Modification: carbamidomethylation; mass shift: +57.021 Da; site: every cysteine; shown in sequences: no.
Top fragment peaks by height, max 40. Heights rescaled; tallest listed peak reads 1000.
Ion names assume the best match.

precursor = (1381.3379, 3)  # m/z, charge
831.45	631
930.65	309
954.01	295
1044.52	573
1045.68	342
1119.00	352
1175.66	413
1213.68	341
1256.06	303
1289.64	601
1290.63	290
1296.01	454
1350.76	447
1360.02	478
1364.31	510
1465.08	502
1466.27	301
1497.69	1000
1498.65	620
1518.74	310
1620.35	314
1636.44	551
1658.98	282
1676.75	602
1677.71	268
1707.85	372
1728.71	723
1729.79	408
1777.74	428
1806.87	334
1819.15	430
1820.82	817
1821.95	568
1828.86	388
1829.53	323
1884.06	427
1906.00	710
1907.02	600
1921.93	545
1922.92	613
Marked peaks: 831.45: y7, 930.65: y8 +V, 1044.52: y9 +N, 1175.66: y10 +M, 1290.63: y11 +N(deam), 1922.92: y18, 1119.00: y20 2+ +WQ, 1465.08: y26 2+, 1636.44: y29 2+ +LND, 1728.71: y31 2+ +GK, 1828.86: y33 2+ +AE, 1296.01: y35 3+ +EV, 1213.68: b12, 1350.76: b13 +H, 1497.69: b14 +F, 1707.85: b16 +PL, 1806.87: b17 +V, 1906.00: b18 +V, 1777.74: b33 2+, 1884.06: b35 2+ +VI, 1045.68: y9 isotope, 1498.65: b14 isotope, 1907.02: b18 isotope
Proposed peptide: AADEVAEGKLNDHFPLVVWQTGSGTQTN(deam)MNVNEVISNR, probability 30% / AADEVAEGKLNDHFPLVVWQ(deam)TGSGTQTNMNVNEVISNR, probability 25% / AADEVAEGKLN(deam)DHFPLVVWQTGSGTQTNMNVNEVISNR, probability 15% / AADEVAEGKLNDHFPLVVWQTGSGTQ(deam)TNMNVNEVISNR, probability 10% / anything else, probability 20%
Precursor neutral mass: 4140.992 Da

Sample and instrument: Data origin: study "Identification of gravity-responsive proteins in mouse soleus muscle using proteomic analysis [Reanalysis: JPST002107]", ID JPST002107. The material is from Mus musculus. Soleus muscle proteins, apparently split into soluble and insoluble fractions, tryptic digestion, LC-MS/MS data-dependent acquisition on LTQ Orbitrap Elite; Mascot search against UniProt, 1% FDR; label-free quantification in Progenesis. Digestion enzyme: trypsin. Precursors were fragmented using CID; instrument: LTQ Orbitrap Elite. The fragment scans are low resolution (about ±0.5 m/z).